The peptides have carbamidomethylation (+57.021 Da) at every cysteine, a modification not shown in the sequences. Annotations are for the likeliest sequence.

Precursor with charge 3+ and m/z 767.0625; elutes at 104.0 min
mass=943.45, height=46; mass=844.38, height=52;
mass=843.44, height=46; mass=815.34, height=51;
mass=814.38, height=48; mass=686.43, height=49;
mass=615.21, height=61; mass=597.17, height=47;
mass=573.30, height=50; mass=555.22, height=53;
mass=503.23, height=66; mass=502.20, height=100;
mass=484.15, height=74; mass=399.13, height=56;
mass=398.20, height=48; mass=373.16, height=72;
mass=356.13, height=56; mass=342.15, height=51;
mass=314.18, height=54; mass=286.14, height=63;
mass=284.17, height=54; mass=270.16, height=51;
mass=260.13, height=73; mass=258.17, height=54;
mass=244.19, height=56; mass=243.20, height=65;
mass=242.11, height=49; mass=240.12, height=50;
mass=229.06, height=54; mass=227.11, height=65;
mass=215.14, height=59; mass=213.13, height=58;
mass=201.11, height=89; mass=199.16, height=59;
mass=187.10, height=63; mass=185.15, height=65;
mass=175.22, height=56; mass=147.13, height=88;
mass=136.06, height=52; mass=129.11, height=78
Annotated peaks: 147.13 y1; 242.11 y2-H2O; 260.13 y2; 373.16 y3; 502.20 y4 or b4; 573.30 y5; 615.21 b5; 686.43 y6; 814.38 y7; 843.44 b7 or y16²⁺
Possible peptides:
1. EDEQILDIGDASAQQLAEILK (prob. 90%)
Modified residues: none; Molecular formula: C98H163N25O38; Monoisotopic mass: 2298.1591 Da; Residues whose order the peaks leave open: E1-I5, L6-Q14, A17-E18

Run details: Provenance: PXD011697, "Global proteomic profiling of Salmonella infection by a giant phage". Material from Salmonella phage SPN3US was analysed. Sample details: material: cells; medium: M9CA medium with glucose. Proteins were digested with trypsin. Acquired on Orbitrap Fusion Lumos. Fragment tolerance: 0.5 m/z.